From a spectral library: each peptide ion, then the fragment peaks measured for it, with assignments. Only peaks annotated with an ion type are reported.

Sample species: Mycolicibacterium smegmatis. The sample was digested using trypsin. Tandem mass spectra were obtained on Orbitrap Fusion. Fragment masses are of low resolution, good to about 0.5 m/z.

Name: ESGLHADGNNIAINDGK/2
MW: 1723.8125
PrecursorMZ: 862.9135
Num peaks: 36
129.11 30 y1-H2O
147.16 32 y1
186.16 14 y2-H2O
204.11 65 y2
274.11 21 b3
319.17 49 y3
359.26 16 a4
415.26 19 y4-H2O
416.15 25 y4-NH3
433.17 100 y4
434.10 15 y4 13C
496.22 25 a5
498.28 23 b10 2+
506.21 26 b5-H2O
524.29 48 b5
546.26 59 y5
577.33 12 b6-H2O
595.38 31 b6
617.33 44 y6
669.87 60 y13 2+
710.37 14 b7
798.64 19 y16 2+
844.49 32 y8
845.34 18 y8 13C
853.98 44 precursor-H2O 2+
995.40 27 b10
996.49 11 b10 13C
1015.45 14 y10
1108.48 31 b11
1130.62 26 y11
1161.60 19 b12-H2O
1162.61 10 b12-H2O 13C
1179.54 32 b12
1180.49 13 b12 13C
1201.77 43 y12
1292.52 15 b13
Confidence in the match: 0.99

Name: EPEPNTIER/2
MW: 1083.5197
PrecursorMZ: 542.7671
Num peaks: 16
157.06 24 y1-H2O
175.12 100 y1
199.15 18 a2
209.08 58 b2-H2O
227.15 16 b2
304.26 34 y2
365.23 55 y6 2+
518.35 45 y4
615.29 12 y5-NH3
632.37 52 y5
633.37 12 y5 13C
712.40 20 y6-NH3
729.42 90 y6
730.35 28 y6 13C
840.41 15 y7-H2O
858.42 20 y7
Confidence in the match: 0.99